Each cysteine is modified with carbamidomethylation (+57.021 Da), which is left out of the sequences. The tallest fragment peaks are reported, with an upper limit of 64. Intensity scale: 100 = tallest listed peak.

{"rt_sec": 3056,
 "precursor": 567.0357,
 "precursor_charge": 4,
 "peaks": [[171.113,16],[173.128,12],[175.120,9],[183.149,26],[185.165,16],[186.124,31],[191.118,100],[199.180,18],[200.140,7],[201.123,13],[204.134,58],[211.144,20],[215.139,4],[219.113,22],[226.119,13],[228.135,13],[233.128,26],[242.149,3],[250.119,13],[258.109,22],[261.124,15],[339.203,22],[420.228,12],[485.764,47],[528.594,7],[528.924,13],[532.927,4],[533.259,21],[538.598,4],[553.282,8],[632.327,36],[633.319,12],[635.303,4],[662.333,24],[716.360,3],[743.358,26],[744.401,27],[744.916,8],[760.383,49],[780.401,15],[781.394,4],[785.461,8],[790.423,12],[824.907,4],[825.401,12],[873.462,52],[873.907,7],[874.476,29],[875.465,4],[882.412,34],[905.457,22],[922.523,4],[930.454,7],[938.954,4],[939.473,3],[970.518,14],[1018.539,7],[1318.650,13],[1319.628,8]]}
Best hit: AFGLIDSDKNGEIDKNQCIK
Match confidence: near certain
Modifications: only the fixed ones
Molecular formula: C96H157N27O34S
Theoretical neutral mass: 2264.1107 Da
Precursor mass error: +1.3 ppm
Matched intensity: 26%
Observed mass: 2264.114 Da
Order not fixed by the main ion series: A1-F2, G3-L4, D8-K9, N10-E12, N16-Q17, C18-K20
Explained peaks:
a(2): 191.118
y(15) 2+: 882.412
y(5): 662.333
b(2): 219.113
y(7): 905.457
y(11): 1318.650
y(3): 420.228
y(6): 790.423
b(9)-NH3: 930.454
y(8): 1018.539
y(15)-NH3 2+: 873.907
y(16) 2+: 938.954
y(14) 2+: 824.907
y(13) 2+: 781.394

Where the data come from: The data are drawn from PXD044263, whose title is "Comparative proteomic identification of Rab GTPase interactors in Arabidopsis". Sample from Arabidopsis thaliana. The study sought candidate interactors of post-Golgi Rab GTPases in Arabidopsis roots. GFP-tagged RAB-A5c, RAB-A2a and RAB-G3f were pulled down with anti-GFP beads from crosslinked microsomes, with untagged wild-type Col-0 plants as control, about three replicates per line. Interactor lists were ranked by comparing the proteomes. Experimental condition: strain: Col-0; material: roots; treatment: naphthyl acetic acid; dose: 5 µM; time: 3 days after treatment (17 days growth); medium: 0.3x Murashige and Skoog, 1% sucrose, liquid; extract: anti-GFP co-immunoprecipitation of crosslinked microsomes. Enzyme used for proteolysis: trypsin. Instrument | Q Exactive.